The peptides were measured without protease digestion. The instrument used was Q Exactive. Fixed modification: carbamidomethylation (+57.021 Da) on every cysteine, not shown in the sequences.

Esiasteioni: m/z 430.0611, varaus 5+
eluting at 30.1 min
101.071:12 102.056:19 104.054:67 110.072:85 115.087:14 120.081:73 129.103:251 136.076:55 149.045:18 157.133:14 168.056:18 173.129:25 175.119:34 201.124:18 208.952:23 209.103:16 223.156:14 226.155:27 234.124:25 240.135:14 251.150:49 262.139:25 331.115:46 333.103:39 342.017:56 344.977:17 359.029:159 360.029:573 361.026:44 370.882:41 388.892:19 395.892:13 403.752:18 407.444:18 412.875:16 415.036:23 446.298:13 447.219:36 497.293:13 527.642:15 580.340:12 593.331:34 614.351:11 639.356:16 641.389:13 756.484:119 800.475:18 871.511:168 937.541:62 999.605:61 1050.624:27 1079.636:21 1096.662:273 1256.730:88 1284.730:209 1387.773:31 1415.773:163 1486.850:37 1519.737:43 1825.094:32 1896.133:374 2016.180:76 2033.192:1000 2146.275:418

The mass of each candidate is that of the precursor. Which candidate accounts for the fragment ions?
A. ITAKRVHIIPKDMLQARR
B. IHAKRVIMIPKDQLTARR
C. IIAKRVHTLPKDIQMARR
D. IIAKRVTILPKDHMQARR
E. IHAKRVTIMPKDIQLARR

Answer: E
Matches (b and y ions) = 4 for A, 5 for B, 3 for C, 2 for D and 12 for E.

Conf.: high, 99%
Peak assignments: 175.119 [y1], 756.484 [y6], 871.511 [y7], 999.605 [y8], 1096.662 [y9], 614.351 [y10++], 1825.094 [y15], 1896.133 [y16], 2033.192 [y17], 407.444 [y17^5], 251.150 [b2], 403.752 [b7++], 1050.624 [b9], 1079.636 [y9-NH3], 2016.180 [y17-NH3], 1486.850 [b13-NH3], 223.156 [a2], 2146.275 [parent], 173.129 [VT-CO internal], 201.124 [VT internal], 209.103 [HA internal], 226.155 [PK internal], 101.071 [imm(Q)], 104.054 [imm(M)], 110.072 [imm(H)]